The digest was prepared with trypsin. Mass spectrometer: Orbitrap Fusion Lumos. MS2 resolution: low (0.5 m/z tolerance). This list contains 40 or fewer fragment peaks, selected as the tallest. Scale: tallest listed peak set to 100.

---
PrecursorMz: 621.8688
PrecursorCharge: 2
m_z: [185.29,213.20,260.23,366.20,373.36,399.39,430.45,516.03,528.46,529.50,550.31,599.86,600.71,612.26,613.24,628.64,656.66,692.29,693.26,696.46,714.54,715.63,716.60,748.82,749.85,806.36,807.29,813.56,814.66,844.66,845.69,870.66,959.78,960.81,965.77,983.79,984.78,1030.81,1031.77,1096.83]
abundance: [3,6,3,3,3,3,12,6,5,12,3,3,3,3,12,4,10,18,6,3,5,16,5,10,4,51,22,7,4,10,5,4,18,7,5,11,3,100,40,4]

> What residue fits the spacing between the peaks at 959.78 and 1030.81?
The peaks are 71.03 apart, matching alanine (A) with residue mass 71.04.

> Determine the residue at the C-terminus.
That is lysine (K).

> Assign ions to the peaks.
260.23: y2; 373.36: y3; 430.45: y4; 529.50: y5; 628.64: y6; 715.63: y7; 844.66: y8; 959.78: y9; 1030.81: y10; 516.03: y10^2; 213.20: b2; 399.39: b4; 528.46: b5; 714.54: b7; 813.56: b8; 870.66: b9; 983.79: b10; 1096.83: b11; 696.46: b7-18; 965.77: b10-18; 185.29: a2; 613.24: precursor-18^2; 716.60: y7+i; 814.66: b8+i; 845.69: y8+i; 960.81: y9+i; 984.78: b10+i; 1031.77: y10+i

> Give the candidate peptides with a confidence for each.
LVADESVVGIIK, firm, 99%

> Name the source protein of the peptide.
Glycosyltransferase (SELMODRAFT_177943, D8S931), residues 167 to 178; the same sequence is also encoded elsewhere (other genes: 4).

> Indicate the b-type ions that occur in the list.
b2, b4, b5, b7, b8, b9, b10 and b11.